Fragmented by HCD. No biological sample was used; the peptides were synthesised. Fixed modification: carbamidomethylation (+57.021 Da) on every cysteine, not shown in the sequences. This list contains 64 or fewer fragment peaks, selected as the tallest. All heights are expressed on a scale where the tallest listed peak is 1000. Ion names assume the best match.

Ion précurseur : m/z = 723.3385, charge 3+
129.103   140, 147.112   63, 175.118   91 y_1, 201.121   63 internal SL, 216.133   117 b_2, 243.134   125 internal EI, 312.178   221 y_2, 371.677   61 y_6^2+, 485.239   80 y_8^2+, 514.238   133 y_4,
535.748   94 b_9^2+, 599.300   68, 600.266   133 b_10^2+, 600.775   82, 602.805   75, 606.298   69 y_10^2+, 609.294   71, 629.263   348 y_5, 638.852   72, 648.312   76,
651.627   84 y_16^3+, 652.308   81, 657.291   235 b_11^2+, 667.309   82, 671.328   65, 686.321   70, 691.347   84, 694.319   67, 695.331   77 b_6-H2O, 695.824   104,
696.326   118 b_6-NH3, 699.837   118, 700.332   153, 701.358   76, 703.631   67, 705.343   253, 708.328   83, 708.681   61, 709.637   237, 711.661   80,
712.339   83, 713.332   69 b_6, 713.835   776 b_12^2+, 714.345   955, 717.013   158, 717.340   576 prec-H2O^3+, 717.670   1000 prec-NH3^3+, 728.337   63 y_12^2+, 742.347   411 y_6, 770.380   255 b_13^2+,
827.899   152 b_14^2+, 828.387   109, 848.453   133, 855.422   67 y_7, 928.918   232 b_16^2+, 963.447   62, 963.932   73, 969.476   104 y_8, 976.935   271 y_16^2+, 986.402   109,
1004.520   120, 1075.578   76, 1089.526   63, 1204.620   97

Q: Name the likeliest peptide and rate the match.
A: SKSLCHDEIENLLDSDHR - 99%